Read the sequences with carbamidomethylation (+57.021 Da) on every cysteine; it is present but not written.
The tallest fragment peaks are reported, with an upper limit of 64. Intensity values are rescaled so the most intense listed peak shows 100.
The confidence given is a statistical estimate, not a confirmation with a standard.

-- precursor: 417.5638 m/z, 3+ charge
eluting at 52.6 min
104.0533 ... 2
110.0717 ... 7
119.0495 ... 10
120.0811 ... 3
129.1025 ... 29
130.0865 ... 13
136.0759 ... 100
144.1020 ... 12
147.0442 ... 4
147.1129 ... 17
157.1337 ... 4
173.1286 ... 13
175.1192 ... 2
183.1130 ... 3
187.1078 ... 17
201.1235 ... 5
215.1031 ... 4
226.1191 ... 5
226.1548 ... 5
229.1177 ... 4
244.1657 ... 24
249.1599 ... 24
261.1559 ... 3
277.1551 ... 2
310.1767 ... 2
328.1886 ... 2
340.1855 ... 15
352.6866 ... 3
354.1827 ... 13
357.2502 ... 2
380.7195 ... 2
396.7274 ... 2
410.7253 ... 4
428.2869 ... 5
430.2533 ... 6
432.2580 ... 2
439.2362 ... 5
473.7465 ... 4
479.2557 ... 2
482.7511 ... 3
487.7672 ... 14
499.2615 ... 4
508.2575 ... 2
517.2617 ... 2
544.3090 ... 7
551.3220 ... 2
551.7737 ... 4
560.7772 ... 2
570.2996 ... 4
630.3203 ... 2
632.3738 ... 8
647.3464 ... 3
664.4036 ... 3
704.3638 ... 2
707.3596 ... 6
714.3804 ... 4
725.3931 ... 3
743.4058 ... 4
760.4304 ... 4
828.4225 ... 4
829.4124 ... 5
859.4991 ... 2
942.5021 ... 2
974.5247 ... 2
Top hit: YLDVIRETNK [confident, 99%]
Modifications: none | Molecular formula: C55H91N15O18 | Calculated monoisotopic mass: 1249.6667 Da | Mass error: +2.3 ppm | Explained intensity: 56% | Bonds covered: 7 of 9 | Protein: Myotubularin (MTM1, Q13496) | Location: 260-269 | Species: Homo sapiens
Interpreted peaks: 147.11 is y1 | 261.16 is y2 | 647.35 is y5 | 859.50 is y7 | 430.25 is y7++ | 974.52 is y8 | 487.77 is y8++ | 544.31 is y9++ | 277.16 is b2 | 760.43 is b6 | 380.72 is b6++ | 129.10 is y1-H2O | 130.09 is y1-NH3 | 630.32 is y5-NH3 | 479.26 is y8-NH3++ | 743.41 is b6-NH3 | 249.16 is a2 | 187.11 is internal DV-CO | 201.12 is internal LD-CO | 215.10 is internal DV | 229.12 is internal LD | 328.19 is internal LDV | 136.08 is Imm-Y

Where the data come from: Sample species: Homo sapiens. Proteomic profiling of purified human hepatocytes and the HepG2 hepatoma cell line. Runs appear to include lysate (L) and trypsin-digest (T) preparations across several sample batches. Sample conditions: method: Q Exactive, LC-MS/MS. Protein digestion was performed with trypsin. The technique used to fragment the peptides was HCD.